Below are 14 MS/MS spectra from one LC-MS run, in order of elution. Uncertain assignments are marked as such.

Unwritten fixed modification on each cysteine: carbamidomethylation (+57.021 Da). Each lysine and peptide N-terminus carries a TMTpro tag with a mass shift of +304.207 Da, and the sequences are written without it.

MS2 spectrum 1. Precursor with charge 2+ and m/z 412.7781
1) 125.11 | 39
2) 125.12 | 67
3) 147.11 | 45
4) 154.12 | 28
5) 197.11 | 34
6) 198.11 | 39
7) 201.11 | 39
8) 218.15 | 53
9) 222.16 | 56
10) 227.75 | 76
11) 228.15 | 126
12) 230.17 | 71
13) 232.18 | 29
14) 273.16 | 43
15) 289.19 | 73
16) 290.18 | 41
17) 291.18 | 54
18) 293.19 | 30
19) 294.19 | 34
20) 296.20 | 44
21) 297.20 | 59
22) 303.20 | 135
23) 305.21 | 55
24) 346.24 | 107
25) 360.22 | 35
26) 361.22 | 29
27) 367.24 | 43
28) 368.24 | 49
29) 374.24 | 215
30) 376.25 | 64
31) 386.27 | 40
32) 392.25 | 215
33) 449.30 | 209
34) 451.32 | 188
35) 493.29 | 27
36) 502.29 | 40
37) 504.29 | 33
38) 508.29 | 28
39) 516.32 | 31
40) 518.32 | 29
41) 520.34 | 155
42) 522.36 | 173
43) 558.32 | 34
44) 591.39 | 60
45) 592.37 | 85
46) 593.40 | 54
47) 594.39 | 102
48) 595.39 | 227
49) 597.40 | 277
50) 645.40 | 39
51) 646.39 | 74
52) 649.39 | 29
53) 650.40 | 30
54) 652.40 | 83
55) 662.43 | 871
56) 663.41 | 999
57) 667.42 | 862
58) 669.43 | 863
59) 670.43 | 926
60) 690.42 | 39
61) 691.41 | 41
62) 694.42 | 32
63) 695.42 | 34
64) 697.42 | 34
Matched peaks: nothing assigned
Candidate peptides: no peptide assigned

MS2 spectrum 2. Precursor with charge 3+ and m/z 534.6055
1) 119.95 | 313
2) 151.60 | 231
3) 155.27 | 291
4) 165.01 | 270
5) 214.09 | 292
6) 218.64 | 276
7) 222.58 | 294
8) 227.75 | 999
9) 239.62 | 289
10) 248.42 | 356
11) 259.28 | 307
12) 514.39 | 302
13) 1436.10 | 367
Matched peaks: nothing assigned
Candidate peptides: no confident match

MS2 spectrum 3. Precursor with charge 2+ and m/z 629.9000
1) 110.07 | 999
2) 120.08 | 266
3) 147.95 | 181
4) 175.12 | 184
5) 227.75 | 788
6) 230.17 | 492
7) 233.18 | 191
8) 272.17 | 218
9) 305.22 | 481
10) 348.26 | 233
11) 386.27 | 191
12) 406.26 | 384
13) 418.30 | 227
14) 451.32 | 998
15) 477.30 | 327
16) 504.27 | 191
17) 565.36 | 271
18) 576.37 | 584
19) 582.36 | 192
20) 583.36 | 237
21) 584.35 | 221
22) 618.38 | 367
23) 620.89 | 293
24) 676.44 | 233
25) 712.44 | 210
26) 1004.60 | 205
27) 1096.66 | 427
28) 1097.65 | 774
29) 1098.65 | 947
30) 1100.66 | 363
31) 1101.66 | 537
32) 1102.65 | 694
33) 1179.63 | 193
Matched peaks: nothing assigned
Candidate peptides: no reliable match

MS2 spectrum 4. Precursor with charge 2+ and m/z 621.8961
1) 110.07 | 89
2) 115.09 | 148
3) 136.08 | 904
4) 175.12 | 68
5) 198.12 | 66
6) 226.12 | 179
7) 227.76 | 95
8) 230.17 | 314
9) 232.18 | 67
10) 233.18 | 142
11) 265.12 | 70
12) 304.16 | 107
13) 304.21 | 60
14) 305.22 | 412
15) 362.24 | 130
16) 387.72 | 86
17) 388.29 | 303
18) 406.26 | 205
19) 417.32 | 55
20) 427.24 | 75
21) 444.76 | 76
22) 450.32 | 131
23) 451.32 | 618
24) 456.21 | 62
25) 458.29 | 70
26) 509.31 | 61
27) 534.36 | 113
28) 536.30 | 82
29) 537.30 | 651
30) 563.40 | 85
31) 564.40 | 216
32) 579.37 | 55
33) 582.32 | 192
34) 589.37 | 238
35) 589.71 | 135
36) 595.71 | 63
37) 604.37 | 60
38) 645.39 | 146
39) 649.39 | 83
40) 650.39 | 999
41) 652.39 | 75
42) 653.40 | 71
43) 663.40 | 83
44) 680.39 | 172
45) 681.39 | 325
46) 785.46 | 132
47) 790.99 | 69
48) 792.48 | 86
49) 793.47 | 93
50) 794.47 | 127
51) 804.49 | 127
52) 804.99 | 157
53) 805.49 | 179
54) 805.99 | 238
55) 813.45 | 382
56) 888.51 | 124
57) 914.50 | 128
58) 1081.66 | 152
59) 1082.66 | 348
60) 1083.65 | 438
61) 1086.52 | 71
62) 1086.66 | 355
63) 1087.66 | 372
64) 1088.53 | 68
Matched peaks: nothing assigned
Candidate peptides: no reliable match

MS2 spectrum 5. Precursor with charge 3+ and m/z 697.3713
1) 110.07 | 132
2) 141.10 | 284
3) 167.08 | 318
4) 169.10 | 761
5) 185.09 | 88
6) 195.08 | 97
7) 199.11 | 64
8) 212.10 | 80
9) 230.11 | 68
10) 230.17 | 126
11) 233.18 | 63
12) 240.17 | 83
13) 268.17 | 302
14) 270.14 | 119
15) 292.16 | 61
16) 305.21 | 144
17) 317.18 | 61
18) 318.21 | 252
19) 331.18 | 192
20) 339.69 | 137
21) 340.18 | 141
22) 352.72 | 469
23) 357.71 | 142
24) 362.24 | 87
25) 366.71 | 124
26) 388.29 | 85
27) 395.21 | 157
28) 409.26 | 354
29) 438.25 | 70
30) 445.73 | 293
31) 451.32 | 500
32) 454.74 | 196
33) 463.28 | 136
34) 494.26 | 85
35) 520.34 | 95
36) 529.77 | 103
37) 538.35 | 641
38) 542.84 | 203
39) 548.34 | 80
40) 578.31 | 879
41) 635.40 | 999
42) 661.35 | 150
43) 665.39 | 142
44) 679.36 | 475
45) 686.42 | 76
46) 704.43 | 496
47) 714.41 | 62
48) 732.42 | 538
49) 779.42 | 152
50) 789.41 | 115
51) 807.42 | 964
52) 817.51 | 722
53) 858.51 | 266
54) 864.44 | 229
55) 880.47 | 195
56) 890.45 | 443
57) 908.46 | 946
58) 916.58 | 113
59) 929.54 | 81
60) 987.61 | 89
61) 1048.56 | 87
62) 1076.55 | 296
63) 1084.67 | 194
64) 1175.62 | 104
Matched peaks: nothing assigned
Candidate peptides: unidentified

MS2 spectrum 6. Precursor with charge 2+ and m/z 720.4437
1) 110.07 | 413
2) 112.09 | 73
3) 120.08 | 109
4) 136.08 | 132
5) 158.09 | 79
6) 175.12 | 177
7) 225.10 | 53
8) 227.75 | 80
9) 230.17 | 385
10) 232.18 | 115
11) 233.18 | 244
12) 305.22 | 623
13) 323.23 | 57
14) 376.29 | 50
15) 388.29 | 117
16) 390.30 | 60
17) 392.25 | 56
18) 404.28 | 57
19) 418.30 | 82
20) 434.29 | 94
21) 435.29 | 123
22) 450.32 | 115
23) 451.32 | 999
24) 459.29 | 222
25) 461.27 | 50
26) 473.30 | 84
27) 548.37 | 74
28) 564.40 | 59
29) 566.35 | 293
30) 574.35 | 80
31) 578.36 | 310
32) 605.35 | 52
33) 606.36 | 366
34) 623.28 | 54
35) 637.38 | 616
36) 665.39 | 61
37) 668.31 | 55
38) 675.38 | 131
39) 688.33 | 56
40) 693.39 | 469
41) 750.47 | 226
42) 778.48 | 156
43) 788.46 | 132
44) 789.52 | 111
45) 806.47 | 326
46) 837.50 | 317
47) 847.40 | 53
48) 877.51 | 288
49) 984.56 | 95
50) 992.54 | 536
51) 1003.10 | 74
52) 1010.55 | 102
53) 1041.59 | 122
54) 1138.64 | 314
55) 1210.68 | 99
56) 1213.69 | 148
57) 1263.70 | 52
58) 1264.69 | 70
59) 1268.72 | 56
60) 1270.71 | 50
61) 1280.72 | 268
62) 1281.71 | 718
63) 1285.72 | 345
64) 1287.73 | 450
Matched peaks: nothing assigned
Candidate peptides: none found

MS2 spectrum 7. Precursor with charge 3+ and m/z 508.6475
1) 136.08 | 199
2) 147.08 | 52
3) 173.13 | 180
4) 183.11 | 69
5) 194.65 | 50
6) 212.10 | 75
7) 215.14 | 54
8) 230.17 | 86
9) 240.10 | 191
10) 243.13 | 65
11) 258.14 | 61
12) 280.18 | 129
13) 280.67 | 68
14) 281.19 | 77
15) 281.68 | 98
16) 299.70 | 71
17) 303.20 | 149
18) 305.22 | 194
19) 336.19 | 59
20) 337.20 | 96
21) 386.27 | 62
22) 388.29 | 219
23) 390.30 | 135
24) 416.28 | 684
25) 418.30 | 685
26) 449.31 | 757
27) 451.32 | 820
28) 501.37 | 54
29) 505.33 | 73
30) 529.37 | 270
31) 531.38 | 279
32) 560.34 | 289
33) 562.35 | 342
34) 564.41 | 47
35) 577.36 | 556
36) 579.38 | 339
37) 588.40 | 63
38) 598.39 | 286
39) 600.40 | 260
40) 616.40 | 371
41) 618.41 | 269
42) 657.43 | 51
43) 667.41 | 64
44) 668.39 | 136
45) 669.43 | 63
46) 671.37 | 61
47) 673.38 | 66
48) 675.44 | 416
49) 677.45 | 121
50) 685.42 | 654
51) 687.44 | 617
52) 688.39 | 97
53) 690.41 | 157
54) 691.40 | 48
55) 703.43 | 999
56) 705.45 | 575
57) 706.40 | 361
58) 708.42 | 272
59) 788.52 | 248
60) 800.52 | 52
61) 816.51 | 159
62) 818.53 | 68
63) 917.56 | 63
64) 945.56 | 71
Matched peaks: y1 +K 451.32 | y2 +Q 579.38 | y3 +E 708.42 | b1 +L 418.30 | b3 +TP 616.40 | b4 +S 703.43 | b5 +L 816.51 | b6 +E 945.56 | y2-NH3 562.35 | y2-NH3^2 281.68 | y3-H2O 690.41 | b3-H2O 598.39 | b4-H2O 685.42 | a1 390.30 | a3 588.40 | a4 675.44 | a5 788.52 | a6 917.56 | tag ion 305.22
Candidate peptides:
* LTPSLEQK	0.90

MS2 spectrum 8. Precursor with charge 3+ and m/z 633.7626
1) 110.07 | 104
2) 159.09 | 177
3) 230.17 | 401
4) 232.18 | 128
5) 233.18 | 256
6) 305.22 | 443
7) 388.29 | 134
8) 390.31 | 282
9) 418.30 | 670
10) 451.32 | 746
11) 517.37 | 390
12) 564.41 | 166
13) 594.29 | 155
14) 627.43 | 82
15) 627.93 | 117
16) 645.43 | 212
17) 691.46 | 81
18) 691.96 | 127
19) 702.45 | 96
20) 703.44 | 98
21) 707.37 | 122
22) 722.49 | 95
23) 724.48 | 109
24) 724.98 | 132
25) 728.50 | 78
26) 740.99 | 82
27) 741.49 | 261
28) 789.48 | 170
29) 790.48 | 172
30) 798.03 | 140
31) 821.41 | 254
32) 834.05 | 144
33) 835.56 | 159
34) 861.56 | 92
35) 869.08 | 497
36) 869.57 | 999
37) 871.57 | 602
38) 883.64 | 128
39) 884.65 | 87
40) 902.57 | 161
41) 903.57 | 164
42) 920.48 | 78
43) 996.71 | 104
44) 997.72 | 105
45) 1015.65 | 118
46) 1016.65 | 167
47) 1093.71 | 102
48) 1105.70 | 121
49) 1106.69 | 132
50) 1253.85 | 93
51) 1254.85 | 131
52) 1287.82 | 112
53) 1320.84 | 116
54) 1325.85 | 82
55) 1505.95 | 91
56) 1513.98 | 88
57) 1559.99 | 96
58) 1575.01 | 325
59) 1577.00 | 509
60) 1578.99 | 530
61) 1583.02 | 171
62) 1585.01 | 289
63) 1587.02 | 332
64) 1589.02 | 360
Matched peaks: y1 +K 451.32 | y3 +LK 996.71 | y6 +GSI 1253.85 | y6^2 627.43 | y7^2 +Q 691.46 | y8^2 +V 740.99 | b1 +L 418.30 | b2 +V 517.37 | b3 +Q 645.43 | b4 +G 702.45 | b5 +S 789.48 | b6 +I 902.57 | b7 +L 1015.65 | b8^2 +K 724.48 | a1 390.31 | tag ion 305.22 | y6^2 isotope 627.93 | y7^2 isotope 691.96 | b8^2 isotope 724.98 | y8^2 isotope 741.49 | b5 isotope 790.48 | b6 isotope 903.57 | y3 isotope 997.72 | b7 isotope 1016.65 | y6 isotope 1254.85
Candidate peptides:
* LVQGSILKK with an M+1 precursor	0.90

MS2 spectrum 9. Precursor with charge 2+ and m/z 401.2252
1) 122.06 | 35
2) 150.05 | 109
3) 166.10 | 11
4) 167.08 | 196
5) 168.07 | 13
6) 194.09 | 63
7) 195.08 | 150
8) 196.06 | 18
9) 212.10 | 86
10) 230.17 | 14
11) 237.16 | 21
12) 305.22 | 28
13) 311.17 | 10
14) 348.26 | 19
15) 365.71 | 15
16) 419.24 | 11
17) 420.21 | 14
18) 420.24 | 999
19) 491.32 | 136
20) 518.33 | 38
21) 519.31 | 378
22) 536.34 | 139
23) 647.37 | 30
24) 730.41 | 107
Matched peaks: nothing assigned
Candidate peptides: not identified

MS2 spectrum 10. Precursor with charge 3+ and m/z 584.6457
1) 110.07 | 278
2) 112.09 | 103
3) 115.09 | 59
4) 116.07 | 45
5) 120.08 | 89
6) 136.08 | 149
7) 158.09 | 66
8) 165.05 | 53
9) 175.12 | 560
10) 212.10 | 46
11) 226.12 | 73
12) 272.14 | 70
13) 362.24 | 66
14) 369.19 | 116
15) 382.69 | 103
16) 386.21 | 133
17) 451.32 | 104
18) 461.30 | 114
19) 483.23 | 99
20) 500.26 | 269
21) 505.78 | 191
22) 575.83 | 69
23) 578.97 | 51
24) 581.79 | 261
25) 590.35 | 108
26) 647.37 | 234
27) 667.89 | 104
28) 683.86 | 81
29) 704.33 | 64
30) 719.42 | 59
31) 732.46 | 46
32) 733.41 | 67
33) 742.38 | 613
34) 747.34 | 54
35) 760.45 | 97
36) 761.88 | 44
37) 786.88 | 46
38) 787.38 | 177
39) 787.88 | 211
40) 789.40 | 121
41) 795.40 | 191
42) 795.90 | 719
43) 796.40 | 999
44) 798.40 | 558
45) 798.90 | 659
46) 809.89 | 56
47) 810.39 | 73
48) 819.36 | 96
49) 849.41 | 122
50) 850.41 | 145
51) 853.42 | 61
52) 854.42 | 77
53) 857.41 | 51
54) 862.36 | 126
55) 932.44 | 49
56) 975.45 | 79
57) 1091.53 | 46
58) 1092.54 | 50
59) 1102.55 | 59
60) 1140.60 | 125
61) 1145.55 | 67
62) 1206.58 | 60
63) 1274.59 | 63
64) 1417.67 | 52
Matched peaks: nothing assigned
Candidate peptides: unidentified

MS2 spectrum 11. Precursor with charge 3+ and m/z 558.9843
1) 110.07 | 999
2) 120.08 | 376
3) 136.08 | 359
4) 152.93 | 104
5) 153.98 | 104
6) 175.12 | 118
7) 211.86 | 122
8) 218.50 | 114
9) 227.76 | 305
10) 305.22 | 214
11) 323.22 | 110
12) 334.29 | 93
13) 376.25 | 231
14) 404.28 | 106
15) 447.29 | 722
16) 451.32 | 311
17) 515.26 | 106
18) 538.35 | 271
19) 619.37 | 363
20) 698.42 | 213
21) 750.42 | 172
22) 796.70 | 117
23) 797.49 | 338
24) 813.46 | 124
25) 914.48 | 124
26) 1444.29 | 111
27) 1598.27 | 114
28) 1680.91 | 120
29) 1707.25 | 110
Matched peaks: nothing assigned
Candidate peptides: not identified

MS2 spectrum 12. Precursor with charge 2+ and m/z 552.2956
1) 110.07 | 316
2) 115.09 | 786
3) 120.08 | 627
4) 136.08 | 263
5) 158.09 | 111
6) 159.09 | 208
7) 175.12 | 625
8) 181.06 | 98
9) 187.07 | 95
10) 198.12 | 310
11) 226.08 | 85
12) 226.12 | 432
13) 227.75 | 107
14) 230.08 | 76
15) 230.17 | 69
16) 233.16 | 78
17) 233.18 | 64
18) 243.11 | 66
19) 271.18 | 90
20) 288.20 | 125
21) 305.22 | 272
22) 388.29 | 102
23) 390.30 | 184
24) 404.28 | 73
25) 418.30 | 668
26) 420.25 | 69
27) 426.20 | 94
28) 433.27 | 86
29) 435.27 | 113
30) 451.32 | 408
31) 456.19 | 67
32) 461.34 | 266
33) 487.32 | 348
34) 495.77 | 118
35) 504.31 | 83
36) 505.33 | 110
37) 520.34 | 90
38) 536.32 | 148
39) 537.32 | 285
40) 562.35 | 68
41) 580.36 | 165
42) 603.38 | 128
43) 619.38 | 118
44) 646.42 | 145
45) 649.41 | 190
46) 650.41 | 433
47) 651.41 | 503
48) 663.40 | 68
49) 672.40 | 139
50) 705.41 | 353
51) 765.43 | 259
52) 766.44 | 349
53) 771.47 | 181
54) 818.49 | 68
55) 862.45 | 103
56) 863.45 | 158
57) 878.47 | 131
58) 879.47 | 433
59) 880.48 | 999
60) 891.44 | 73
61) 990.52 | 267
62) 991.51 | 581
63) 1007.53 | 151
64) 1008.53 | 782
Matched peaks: nothing assigned
Candidate peptides: unidentified

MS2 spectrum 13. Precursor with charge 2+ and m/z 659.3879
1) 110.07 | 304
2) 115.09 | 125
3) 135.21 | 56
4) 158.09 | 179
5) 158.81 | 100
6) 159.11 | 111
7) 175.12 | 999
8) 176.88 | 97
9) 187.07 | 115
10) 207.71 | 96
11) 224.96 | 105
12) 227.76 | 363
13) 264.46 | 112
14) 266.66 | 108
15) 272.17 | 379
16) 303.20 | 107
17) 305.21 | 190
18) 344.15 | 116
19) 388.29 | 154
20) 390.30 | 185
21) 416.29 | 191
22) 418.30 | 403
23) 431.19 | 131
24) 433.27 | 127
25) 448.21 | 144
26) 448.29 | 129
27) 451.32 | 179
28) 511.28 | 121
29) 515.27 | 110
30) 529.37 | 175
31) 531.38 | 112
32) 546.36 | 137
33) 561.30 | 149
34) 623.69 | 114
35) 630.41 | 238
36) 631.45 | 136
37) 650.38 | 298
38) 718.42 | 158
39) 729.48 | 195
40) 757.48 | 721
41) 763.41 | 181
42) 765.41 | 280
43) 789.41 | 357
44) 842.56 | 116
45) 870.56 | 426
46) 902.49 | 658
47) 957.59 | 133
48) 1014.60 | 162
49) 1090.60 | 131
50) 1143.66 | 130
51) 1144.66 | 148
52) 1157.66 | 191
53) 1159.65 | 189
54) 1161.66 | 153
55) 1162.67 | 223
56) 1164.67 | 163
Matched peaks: nothing assigned
Candidate peptides: no peptide assigned

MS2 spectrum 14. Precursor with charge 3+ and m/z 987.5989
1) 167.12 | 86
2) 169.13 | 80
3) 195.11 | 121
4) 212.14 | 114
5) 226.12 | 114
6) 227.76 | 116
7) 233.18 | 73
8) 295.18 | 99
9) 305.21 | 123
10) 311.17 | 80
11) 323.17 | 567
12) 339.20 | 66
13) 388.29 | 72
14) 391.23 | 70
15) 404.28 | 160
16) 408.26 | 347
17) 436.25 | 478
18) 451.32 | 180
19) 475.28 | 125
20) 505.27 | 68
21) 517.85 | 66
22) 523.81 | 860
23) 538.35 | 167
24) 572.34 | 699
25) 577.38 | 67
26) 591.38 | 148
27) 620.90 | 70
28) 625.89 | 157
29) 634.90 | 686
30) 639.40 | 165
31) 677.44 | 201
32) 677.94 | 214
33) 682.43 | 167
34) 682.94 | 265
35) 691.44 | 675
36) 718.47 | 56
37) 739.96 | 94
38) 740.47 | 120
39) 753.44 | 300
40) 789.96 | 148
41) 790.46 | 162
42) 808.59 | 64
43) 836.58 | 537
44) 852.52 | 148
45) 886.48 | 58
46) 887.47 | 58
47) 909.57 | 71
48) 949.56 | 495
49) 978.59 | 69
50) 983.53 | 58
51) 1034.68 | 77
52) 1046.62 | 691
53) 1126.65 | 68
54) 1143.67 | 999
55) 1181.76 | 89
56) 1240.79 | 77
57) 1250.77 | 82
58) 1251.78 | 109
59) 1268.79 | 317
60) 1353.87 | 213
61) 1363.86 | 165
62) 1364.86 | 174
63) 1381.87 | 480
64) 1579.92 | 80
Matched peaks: y1 +K 451.32 | y2 +S 538.35 | y3 +T 639.40 | y4 +N 753.44 | y5 +V 852.52 | y6 +P 949.56 | y6^2 475.28 | y7 +P 1046.62 | y7^2 523.81 | y8 +P 1143.67 | y8^2 572.34 | y12^2 789.96 | b1 +V 404.28 | b2 +K 836.58 | b4 +PT 1034.68 | b4^2 517.85 | b5 +F 1181.76 | b5^2 591.38 | b6 +S 1268.79 | b6^2 634.90 | b7 +L 1381.87 | b7^2 691.44 | b8^2 +P 739.96 | y8-NH3 1126.65 | b6-H2O 1250.77 | b6-H2O^2 625.89 | b7-H2O 1363.86 | b7-H2O^2 682.43 | a2 808.59 | a6 1240.79 | a7 1353.87 | int. PP-CO 167.12 | int. PP 195.11 | int. PQ 226.12 | int. PVN 311.17 | int. PPQ 323.17 | int. PQL 339.20 | int. PPPV 391.23 | int. LPPQ 436.25 | int. PPPVN 505.27 | tag ion 305.21 | b7-H2O^2 isotope 682.94 | b8^2 isotope 740.47 | y12^2 isotope 790.46 | b6-H2O isotope 1251.78 | b7-H2O isotope 1364.86
Candidate peptides:
* VKPTFSLPPQLPPPVNTSK with an M+1 precursor	0.90

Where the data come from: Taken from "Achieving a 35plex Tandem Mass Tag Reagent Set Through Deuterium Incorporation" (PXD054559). The sample material stems from Homo sapiens. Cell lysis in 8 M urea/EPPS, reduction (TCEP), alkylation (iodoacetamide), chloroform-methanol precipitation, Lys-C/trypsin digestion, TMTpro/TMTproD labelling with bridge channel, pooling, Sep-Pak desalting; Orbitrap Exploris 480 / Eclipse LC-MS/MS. Experimental condition: material: cells. Cleavage enzyme: trypsin. The fragments were produced by HCD.